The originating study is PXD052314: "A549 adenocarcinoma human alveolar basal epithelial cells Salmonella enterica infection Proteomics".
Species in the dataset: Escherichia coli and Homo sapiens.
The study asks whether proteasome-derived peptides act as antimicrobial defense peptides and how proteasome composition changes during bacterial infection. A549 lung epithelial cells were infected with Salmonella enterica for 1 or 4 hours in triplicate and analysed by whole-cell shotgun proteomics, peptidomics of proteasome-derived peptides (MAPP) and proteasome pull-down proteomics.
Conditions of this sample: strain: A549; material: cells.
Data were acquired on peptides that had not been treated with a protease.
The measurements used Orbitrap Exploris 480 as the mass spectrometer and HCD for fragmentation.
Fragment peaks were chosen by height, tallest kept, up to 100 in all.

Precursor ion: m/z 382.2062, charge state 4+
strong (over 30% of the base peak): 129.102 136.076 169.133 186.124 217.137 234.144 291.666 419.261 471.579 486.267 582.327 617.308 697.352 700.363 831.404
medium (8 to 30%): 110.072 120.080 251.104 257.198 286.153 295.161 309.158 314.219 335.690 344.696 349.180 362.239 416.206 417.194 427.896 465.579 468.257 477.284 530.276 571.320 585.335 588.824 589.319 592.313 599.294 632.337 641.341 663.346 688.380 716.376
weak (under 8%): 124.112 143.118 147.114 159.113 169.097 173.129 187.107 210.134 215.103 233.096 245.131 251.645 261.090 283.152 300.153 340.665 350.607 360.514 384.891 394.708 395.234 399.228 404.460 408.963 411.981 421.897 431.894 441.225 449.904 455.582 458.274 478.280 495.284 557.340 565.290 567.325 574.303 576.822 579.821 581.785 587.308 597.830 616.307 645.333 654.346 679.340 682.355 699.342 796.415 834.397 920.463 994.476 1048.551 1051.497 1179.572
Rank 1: LMERLSVDYGKKS
Estimated confidence: fair
Alternative assignments: LMERSLVDYGKKS - speculative
Observed mass: 1524.796 Da
What each peak is for the leading candidate: 136.076 (immonium Y) | 471.579 (y12 3+) | 582.327 (y5) | 697.352 (y6) | 291.666 (y5 2+) | 419.261 (y4) | 217.137 (a2) | 234.144 (y2) | 486.267 (internal-ERLS) | 349.180 (y6 2+) | 641.341 (y11 2+) | 427.896 (y11 3+) | 477.284 (internal-YGKK) | 314.219 (internal-GKK) | 417.194 (internal-MER) | 530.276 (b4) | 362.239 (y3) | 632.337 (y11-H2O 2+) | 679.340 (y6-H2O) | 796.415 (y7) | 576.822 (y10 2+) | 245.131 (b2) | 210.134 (y4 2+) | 340.665 (y6-NH3 2+) | 283.152 (y5-NH3 2+)